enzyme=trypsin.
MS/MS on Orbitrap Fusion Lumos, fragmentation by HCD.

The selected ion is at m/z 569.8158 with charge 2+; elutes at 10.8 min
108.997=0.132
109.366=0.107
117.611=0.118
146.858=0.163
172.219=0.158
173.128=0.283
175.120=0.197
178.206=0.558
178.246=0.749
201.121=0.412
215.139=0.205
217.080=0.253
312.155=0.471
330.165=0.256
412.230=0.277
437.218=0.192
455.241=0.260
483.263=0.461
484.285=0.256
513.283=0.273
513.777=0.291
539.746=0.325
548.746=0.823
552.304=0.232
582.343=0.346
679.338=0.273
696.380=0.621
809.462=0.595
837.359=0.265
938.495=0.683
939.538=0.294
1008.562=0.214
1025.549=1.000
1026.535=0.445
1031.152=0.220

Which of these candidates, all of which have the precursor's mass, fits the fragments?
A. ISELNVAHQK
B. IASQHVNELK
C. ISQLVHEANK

Answer: A, ISELNVAHQK. How many b and y ions does each candidate match? 9 for A, 1 for B and 3 for C.

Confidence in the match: 0.99
Fragment assignments: 412.230 = y3, 483.263 = y4, 582.343 = y5, 696.380 = y6, 809.462 = y7, 938.495 = y8, 1025.549 = y9, 201.121 = b2, 330.165 = b3, 312.155 = b3-H2O, 173.128 = a2, 217.080 = internal SE